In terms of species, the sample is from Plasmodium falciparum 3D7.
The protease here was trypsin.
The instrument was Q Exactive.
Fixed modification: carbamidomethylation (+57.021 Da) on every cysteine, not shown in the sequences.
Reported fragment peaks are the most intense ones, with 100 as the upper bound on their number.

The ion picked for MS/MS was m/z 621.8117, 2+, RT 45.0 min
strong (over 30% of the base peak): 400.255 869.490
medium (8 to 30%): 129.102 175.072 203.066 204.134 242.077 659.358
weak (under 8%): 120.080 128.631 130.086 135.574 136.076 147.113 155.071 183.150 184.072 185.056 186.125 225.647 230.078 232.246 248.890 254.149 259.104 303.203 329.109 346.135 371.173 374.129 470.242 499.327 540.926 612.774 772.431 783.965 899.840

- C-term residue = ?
  Lysine, K.

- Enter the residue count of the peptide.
  Its length is 12 residues.

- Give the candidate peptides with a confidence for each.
  DSGNPICVPVGK - 0.99

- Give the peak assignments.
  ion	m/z
y1+	147.113
y2+	204.134
y3+	303.203
y4+	400.255
y5+	499.327
y6+	659.358
y7+	772.431
y8+	869.490
b2+	203.066
b4+	374.129
y1-H2O+	129.102
y1-NH3+	130.086
y2-H2O+	186.125
b2-H2O+	185.056
b3-H2O+	242.077
a2+	175.072
a4+	346.135
internal-PVG	254.149
internal-SGN	259.104
internal-PIC	371.173
internal-PICV	470.242